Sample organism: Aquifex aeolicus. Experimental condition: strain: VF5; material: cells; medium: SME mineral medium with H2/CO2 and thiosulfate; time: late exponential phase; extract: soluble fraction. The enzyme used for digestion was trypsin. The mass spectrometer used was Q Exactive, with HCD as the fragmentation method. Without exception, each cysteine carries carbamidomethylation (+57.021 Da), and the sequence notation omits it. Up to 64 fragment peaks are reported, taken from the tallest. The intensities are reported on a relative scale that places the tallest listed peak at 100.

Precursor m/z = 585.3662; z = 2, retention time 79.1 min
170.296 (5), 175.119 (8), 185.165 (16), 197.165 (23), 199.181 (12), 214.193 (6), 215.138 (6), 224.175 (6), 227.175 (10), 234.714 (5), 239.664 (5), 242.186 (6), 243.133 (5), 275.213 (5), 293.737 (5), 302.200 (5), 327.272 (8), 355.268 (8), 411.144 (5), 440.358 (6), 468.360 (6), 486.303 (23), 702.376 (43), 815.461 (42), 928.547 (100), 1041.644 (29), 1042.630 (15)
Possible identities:
* KILITDLTPR, probability 0.99
Modified residues: none; Precursor error: -0.1 ppm; Matched intensity: 77%; Bond coverage: 6 of 9; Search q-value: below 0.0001; Source protein: Pyruvate carboxylase c-terminal domain (pycA, O67484); Location: 26-35; Order not shown by the fragments: T5-D6, L7-P9
Assignments:
y1: 175.119
y4: 486.303
y6: 702.376
y7: 815.461
y8: 928.547
y9: 1041.644
b2: 242.186
b3: 355.268
b4: 468.360
b2-H2O: 224.175
a2: 214.193
a3: 327.272
a4: 440.358
int IL-CO: 199.181
int IT: 215.138
int IL: 227.175